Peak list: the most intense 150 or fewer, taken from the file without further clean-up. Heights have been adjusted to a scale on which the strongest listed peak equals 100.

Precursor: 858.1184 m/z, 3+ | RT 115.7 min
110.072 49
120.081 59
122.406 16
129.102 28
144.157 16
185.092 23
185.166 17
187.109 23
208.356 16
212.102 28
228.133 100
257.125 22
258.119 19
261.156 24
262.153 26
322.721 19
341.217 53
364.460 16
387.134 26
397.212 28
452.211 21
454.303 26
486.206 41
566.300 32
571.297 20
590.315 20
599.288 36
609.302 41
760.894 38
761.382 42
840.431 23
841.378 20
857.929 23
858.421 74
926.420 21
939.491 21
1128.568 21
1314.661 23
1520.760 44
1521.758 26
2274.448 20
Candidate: VQILPEC(+57.02)VLPSTM(+15.99)SAVQLESLNK
P(correct): 0.90
Modified residues: carbamidomethylation on C7 and oxidation on M13; Molecular formula: C111H190N28O37S2; Precursor mass error: +1.8 ppm; Bond coverage: 8 of 22; From protein: Protein cereblon (Crbn, Q8C7D2); Organism: Mus musculus; Precursor neutral mass: 2571.333 Da
Interpreted peaks:
129.102,y1-H2O
228.133,b2
261.156,y2
341.217,b3
387.134,int(PEC(+57.02))
454.303,b4
486.206,int(PEC(+57.02)V)
590.315,y5
599.288,int(PEC(+57.02)VL)
760.894,y14++
840.431,b7
939.491,b8
1520.760,y14
1521.758,y14 13C

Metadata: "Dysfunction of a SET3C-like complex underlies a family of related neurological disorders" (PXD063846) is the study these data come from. Sample organism: Mus musculus. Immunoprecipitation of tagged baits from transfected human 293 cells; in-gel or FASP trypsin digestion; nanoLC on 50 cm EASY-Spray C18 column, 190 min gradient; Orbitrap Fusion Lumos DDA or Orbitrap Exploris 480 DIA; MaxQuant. enzyme=trypsin. Fragmentation | HCD.